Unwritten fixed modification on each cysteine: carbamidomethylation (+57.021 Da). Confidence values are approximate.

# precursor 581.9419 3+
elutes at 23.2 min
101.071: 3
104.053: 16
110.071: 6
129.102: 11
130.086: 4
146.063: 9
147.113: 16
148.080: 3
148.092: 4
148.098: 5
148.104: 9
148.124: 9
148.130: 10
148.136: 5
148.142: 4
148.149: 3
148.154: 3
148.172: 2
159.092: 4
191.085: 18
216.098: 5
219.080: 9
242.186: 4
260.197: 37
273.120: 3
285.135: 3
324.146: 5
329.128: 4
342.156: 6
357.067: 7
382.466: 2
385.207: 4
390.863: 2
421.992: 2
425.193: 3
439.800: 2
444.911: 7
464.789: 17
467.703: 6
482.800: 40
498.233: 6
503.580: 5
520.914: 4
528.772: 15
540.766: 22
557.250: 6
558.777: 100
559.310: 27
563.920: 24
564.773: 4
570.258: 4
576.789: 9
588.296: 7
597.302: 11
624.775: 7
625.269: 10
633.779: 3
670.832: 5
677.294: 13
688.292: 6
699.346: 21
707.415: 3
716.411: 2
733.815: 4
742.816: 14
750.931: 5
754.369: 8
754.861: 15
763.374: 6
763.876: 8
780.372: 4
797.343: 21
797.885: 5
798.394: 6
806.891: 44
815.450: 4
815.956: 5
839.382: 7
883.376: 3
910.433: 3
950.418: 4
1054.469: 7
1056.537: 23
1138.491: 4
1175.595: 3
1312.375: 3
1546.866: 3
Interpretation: MSQGFHPERDPSDLK [firm]
Chemical formula: C74H114N22O25S | Monoisotopic mass: 1742.8046 Da | Error: -0.4 ppm | Explained intensity: 44% | Bond coverage: 9 of 14 | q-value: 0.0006 | Source protein: Eukaryotic translation initiation factor 4 gamma 3 (EIF4G3, O43432) | Position in protein: 548-562 | Organism: Homo sapiens | Order not fixed by the main ion series: P7-D10, P11-D13
Marked peaks:
  806.891 y14++
  260.197 y2
  559.310 y5
  1056.537 y9
  699.346 y12++
  191.085 a2
  147.113 y1
  104.053 imm M
  528.772 y9++
  754.861 y13-NH3++
  742.816 b13++
  597.302 y10++
  129.102 y1-H2O
  219.080 b2
  763.876 y13++ isotope
  754.369 y13-H2O++
  588.296 y10-H2O++
  688.292 b6
  498.233 int PERD
  110.071 imm H
  342.156 int GFH
  763.374 y13++
  798.394 y14-H2O++ isotope
  670.832 y11++
  797.885 y14-H2O++
  130.086 y1-NH3
  329.128 b3-H2O
  242.186 y2-H2O
  733.815 b13-H2O++
  273.120 int SQG
  101.071 imm Q

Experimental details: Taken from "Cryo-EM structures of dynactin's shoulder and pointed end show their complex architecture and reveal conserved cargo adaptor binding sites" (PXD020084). The sample material stems from Homo sapiens. Structural study of the dynactin complex combining cryo-EM with crosslinking mass spectrometry to build models of the shoulder and pointed end. Purified dynactin was crosslinked with BS3, digested, and crosslinked peptides were enriched by strong cation exchange and size exclusion chromatography fractionation before LC-MS/MS; crosslinks support subunit assignment. Purified dynactin crosslinked with BS3, acetone precipitated, reduced, alkylated, Lys-C/trypsin digested; crosslinks enriched by SCX or peptide SEC fractionation; nanoLC on 50 cm EASY-Spray column, Orbitrap Fusion Lumos data-dependent acquisition. Sample conditions: run type: fraction series; material: purified dynactin complex from brain; treatment: BS3 crosslinking; dose: 1.5 mM BS3; time: 2 hours crosslinking at 4 °C; extract: strong cation exchange crosslink enrichment; fraction: SCX fractions 20-21. The protein sample was treated with trypsin for digestion. The instrument in this experiment was Orbitrap Fusion Lumos.